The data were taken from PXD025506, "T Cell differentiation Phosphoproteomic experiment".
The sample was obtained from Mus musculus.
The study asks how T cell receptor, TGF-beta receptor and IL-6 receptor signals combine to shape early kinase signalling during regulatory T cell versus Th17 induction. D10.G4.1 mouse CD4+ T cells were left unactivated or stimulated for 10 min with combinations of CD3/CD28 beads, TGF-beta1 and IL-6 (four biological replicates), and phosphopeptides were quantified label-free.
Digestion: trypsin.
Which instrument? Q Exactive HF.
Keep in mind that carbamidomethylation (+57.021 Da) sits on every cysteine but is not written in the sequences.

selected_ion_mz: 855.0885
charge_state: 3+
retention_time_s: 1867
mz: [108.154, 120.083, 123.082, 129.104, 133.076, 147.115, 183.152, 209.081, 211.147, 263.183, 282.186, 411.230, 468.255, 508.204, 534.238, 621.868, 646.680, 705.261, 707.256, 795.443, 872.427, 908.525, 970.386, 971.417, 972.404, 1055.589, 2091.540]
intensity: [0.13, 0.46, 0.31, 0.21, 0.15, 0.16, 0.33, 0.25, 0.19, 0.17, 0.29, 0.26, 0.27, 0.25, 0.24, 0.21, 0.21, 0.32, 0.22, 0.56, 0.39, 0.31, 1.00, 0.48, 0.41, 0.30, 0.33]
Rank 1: VPS[Phospho]EPDPPAPLAEGAFLAETSFLK
Est. probability: 60%
Other contenders: something else, 40%
Matched peaks: 795.443 = y7 | 120.083 = immonium F | 872.427 = b9-H3PO4 | 705.261 = b6 | 908.525 = y8 | 1055.589 = y9 | 282.186 = internal APL | 468.255 = internal PLAEG | 411.230 = internal PLAE | 129.104 = y1-H2O | 147.115 = y1